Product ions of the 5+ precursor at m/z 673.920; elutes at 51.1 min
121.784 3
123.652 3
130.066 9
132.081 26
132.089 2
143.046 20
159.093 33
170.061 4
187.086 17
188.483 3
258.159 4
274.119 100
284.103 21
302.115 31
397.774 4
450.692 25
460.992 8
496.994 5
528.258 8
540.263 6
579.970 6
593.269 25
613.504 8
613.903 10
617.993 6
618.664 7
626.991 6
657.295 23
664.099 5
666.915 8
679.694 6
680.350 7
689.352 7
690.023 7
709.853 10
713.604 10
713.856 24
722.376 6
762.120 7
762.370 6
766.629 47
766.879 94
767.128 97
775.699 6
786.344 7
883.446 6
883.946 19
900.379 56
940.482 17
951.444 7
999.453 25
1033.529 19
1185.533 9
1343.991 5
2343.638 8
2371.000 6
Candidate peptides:
1) DWPDARGIWHN[Deamidated]NEKSFLIWVNEEDHTR (prob. 0.45)
2) DWPDARGIWHNN[Deamidated]EKSFLIWVNEEDHTR (prob. 0.40)
Positional isomers that this scan does not fully resolve.
Protein's organism: Homo sapiens | Neutral mass: 3364.564 Da
Explained peaks for the first candidate: {"159.093": "immonium W", "258.159": "y2-H2O", "274.119": "a2", "284.103": "b2-H2O", "302.115": "b2", "450.692": "y7(2+)", "528.258": "y4", "540.263": "b9-H2O(2+)", "593.269": "y9(2+)", "657.295": "y5", "786.344": "y6", "900.379": "y7", "999.453": "y8", "1185.533": "y9"}

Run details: Origin (species): Homo sapiens. Protease for the digest: trypsin. Fragmentation technique: HCD.